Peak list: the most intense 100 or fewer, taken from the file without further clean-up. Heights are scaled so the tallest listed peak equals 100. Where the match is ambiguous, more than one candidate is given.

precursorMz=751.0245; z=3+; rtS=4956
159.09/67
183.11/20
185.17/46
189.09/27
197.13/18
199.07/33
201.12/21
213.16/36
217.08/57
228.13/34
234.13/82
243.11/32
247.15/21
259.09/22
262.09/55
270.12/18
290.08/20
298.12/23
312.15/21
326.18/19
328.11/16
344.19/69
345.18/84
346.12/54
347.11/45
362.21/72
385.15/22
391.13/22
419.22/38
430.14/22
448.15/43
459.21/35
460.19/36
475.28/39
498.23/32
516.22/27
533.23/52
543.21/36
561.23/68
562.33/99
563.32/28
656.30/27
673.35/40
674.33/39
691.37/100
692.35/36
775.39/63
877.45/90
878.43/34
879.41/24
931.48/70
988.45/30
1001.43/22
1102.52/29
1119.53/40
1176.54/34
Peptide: TC[Carbamidomethyl]EGLISEEINQWESIQSK [secure, 99%]
Modified residues: carbamidomethylation on C2
Chemical formula: C95H151N25O36S
Theoretical neutral mass: 2250.0474 Da
Backbone bonds with an ion: 11 of 18
Source protein: DUF4231 domain-containing protein (SP_1926, A0A0H2URJ8)
Protein's organism: Streptococcus pneumoniae
Neutral mass: 2250.052 Da
Ion assignments:
- 362.21: y3
- 475.28: y4
- 562.33: y5
- 691.37: y6
- 877.45: y7
- 1119.53: y9
- 262.09: b2
- 391.13: b3
- 448.15: b4
- 561.23: b5
- 674.33: b6
- 344.19: y3-H2O
- 345.18: y3-NH3
- 673.35: y6-H2O
- 988.45: y8-NH3
- 1102.52: y9-NH3
- 430.14: b4-H2O
- 656.30: b6-H2O
- 1001.43: b9-H2O
- 183.11: int. IS-H2O
- 189.09: int. SE-CO
- 199.07: int. SE-H2O
- 201.12: int. IS
- 217.08: int. SE
- 228.13: int. IN
- 243.11: int. NQ
- 259.09: int. EE
- 346.12: int. SEE
- 347.11: int. C[Carbamidomethyl]EG
- 459.21: int. ISEE
- 460.19: int. C[Carbamidomethyl]EGL
- 159.09: imm. W

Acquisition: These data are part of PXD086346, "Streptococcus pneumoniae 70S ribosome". Taxon: Streptococcus pneumoniae TIGR4. Conditions of this sample: strain: TIGR4; material: purified 70S ribosome; genotype: wild type; extract: in-gel trypsin digest, three gel slices. Digestion enzyme: trypsin. The peptides were measured on Q Exactive HF.